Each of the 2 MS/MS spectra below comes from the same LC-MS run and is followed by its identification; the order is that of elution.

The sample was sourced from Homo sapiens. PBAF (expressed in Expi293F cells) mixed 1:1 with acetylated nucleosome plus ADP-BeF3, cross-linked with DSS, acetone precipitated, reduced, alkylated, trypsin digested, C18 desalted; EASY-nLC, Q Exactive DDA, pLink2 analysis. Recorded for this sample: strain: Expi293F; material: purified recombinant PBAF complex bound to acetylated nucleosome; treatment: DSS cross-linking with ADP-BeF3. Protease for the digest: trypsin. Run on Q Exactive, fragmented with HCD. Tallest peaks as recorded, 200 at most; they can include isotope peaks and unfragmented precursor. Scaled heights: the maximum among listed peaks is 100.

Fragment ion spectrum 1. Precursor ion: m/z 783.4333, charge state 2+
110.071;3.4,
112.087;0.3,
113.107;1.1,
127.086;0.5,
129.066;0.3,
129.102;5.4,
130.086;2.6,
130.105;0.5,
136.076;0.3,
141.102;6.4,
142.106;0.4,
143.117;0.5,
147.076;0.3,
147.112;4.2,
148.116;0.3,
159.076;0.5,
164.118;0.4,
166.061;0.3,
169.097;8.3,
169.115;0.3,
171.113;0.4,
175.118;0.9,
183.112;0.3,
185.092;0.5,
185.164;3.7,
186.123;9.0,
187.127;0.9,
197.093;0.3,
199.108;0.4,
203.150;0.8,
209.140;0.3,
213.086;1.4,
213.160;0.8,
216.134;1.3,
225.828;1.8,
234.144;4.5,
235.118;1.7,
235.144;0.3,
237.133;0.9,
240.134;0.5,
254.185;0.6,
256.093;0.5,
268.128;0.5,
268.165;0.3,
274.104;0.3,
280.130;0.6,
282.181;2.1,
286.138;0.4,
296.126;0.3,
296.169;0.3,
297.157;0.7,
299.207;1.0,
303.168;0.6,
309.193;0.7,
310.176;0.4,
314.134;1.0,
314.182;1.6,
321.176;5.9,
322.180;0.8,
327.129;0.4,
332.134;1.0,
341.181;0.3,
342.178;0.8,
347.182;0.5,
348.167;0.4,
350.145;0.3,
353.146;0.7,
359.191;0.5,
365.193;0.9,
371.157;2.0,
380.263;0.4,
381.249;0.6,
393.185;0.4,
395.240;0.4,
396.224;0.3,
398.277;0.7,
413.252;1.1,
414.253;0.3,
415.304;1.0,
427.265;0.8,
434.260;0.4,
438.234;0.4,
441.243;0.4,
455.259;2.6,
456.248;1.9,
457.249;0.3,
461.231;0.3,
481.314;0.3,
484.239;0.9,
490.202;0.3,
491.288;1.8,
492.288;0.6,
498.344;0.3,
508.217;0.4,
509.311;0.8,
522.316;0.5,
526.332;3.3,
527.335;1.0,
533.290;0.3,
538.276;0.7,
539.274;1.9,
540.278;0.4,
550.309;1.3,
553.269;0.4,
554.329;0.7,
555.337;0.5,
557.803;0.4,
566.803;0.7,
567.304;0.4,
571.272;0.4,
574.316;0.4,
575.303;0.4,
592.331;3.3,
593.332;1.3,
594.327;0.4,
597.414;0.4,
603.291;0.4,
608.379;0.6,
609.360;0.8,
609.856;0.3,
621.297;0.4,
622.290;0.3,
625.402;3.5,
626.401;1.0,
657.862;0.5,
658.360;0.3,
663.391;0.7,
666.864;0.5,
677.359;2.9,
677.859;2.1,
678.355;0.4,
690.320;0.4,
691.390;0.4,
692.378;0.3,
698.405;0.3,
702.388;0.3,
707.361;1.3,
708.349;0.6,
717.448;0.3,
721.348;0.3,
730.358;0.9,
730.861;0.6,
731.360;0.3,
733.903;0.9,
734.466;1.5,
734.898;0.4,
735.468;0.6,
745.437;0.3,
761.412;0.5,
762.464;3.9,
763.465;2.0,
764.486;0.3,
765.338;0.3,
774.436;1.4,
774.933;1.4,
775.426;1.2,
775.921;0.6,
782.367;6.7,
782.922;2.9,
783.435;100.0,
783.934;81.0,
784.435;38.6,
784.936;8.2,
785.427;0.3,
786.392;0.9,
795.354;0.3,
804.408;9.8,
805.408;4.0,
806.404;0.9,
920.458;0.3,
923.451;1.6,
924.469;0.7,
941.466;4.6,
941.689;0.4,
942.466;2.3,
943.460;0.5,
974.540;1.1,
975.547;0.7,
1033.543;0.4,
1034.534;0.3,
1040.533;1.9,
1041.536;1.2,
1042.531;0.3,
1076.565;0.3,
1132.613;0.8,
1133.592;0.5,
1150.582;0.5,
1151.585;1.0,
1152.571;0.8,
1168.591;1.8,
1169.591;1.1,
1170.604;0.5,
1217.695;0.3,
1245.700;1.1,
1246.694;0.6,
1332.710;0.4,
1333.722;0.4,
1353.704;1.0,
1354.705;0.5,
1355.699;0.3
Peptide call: VLK[Carbamidomethyl]QVHPDTGISSK (0.90)
Calculated mass: 1564.8573 Da | Share of listed intensity explained: 81% | Precursor neutral mass: 1564.852 Da
Fragment matches: 110.071 = immonium H, 129.102 = y1-H2O, 130.086 = y1-NH3, 130.105 = y1-H2O M+1, 143.117 = internal-GI-CO, 147.112 = y1, 148.116 = y1 M+1, 159.076 = internal-TG, 171.113 = internal-GI, 185.092 = internal-PD-CO, 185.164 = a2, 209.140 = internal-VH-CO, 213.086 = internal-PD, 213.160 = b2, 216.134 = y2-H2O, 234.144 = y2, 235.118 = internal-HP, 237.133 = internal-VH, 256.093 = internal-DTG-H2O, 274.104 = internal-DTG, 296.126 = internal-PDT-H2O, 299.207 = internal-LK[Carbamidomethyl], 303.168 = y3-H2O, 314.134 = internal-PDT, 314.182 = internal-K[Carbamidomethyl]Q, 321.176 = y3, 322.180 = y3 M+1, 350.145 = internal-HPD, 359.191 = internal-TGIS, 365.193 = internal-QVH, 371.157 = internal-PDTG, 380.263 = b3-H2O, 381.249 = b3-NH3, 398.277 = b3, 413.252 = internal-K[Carbamidomethyl]QV, 414.253 = internal-K[Carbamidomethyl]QV M+1, 427.265 = internal-LK[Carbamidomethyl]Q, 434.260 = y4, 484.239 = internal-PDTGI, 491.288 = y5, 492.288 = y5 M+1, 509.311 = b4-NH3, 526.332 = b4, 527.335 = b4 M+1, 550.309 = internal-K[Carbamidomethyl]QVH, 557.803 = b10-H2O^2, 566.803 = b10^2, 567.304 = b10^2 M+1, 571.272 = internal-PDTGIS, 574.316 = y6-H2O, 575.303 = y6-NH3, 592.331 = y6, 593.332 = y6 M+1, 608.379 = b5-NH3, 625.402 = b5, 626.401 = b5 M+1, 657.862 = b12-H2O^2, 658.360 = b12-H2O^2 M+1, 666.864 = b12^2, 677.359 = y12^2, 677.859 = y12^2 M+1, 678.355 = y12^2 M+2, 690.320 = y7-NH3, 707.361 = y7, 733.903 = y13^2, 734.466 = a6, 735.468 = a6 M+1, 745.437 = b6-NH3, 762.464 = b6, 763.465 = b6 M+1, 774.436 = p-H2O^2, 774.933 = p-H2O^2 M+1, 783.435 = p^2, 783.934 = p^2 M+1, 784.435 = p^2 M+2, 784.936 = p^2 M+3, 786.392 = y8-H2O, 804.408 = y8, 805.408 = y8 M+1, 806.404 = y8 M+2, 923.451 = y9-H2O, 941.466 = y9, 942.466 = y9 M+1, 974.540 = b8, 975.547 = b8 M+1, 1040.533 = y10, 1041.536 = y10 M+1, 1042.531 = y10 M+2, 1132.613 = b10, 1150.582 = y11-H2O, 1151.585 = y11-NH3, 1168.591 = y11, 1169.591 = y11 M+1, 1170.604 = y11 M+2, 1217.695 = a11, 1245.700 = b11, 1246.694 = b11 M+1, 1332.710 = b12, 1333.722 = b12 M+1, 1353.704 = y12, 1354.705 = y12 M+1, 1355.699 = y12 M+2

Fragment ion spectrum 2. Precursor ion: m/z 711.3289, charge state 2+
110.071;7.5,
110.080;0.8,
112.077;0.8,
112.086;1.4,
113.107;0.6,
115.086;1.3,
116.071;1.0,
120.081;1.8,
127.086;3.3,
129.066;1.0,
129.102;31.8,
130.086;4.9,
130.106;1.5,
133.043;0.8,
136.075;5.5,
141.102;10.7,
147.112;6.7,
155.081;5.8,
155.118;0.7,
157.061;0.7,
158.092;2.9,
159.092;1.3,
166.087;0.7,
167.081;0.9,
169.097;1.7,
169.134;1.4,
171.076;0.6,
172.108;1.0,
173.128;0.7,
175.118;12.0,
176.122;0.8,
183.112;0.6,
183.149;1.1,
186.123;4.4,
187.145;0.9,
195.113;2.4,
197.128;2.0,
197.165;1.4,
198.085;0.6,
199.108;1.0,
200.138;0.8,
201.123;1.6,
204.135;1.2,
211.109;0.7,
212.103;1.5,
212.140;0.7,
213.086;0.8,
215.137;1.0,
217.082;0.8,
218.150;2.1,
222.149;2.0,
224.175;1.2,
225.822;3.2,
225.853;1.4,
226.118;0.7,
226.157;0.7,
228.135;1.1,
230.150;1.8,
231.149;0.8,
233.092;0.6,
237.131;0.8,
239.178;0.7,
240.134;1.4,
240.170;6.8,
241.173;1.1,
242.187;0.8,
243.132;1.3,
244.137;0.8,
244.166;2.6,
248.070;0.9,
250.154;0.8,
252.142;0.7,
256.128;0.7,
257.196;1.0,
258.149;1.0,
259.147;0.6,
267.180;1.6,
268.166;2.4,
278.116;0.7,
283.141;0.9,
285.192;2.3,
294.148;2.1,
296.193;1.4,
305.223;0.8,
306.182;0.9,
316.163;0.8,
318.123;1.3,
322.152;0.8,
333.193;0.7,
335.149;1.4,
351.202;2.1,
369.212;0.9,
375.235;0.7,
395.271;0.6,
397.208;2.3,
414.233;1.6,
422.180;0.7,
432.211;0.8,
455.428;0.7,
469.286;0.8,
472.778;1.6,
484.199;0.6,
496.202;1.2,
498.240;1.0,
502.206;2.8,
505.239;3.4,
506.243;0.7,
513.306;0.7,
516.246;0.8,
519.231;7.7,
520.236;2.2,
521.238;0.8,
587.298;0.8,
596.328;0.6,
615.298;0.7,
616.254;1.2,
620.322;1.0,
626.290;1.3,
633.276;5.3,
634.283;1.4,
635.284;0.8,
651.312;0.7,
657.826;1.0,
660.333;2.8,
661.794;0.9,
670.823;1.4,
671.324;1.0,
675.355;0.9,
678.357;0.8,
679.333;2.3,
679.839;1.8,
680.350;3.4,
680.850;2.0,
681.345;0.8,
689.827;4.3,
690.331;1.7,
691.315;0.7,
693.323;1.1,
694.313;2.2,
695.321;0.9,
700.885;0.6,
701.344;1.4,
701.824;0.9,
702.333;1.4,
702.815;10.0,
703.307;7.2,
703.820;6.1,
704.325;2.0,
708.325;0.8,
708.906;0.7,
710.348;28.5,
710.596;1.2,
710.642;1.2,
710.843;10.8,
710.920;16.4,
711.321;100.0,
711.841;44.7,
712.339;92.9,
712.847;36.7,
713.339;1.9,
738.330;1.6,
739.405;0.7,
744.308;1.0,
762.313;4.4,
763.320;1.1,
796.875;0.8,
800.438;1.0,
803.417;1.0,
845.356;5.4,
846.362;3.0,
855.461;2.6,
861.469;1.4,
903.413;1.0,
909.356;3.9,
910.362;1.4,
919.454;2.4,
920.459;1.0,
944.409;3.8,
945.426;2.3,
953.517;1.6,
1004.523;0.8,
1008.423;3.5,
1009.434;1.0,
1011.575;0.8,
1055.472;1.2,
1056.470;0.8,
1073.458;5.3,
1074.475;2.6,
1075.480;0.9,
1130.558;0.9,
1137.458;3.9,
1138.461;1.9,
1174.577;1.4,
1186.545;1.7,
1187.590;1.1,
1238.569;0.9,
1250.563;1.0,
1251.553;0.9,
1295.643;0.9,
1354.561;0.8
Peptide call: [Carbamyl]-KIEVM[Oxidation]ENPSC[Carbamidomethyl]R (0.90)
Calculated mass: 1420.6439 Da | Share of listed intensity explained: 15% | Precursor neutral mass: 1420.643 Da
Fragment matches: 112.086 = immonium R-NH3, 133.043 = immonium C(cam), 158.092 = y1-NH3, 172.108 = b1, 175.118 = y1, 176.122 = y1 M+1, 257.196 = a2, 267.180 = b2-H2O, 268.166 = b2-NH3, 285.192 = b2, 318.123 = y2-NH3, 335.149 = y2, 397.208 = b3-NH3, 414.233 = b3, 422.180 = y3, 496.202 = y8-NH3^2, 502.206 = y4-NH3, 513.306 = b4, 519.231 = y4, 520.236 = y4 M+1, 521.238 = y4 M+2, 616.254 = y5-NH3, 633.276 = y5, 634.283 = y5 M+1, 635.284 = y5 M+2, 660.333 = b5, 679.333 = p-CH4SO^2, 679.839 = p-CH4SO^2 M+1, 702.333 = p-H2O^2, 702.815 = p-NH3^2, 744.308 = y6-H2O, 762.313 = y6, 763.320 = y6 M+1, 845.356 = y7-CH4SO, 846.362 = y7-CH4SO M+1, 903.413 = b7, 909.356 = y7, 910.362 = y7 M+1, 1008.423 = y8, 1009.434 = y8 M+1, 1137.458 = y9, 1138.461 = y9 M+1, 1186.545 = y10-CH4SO, 1250.563 = y10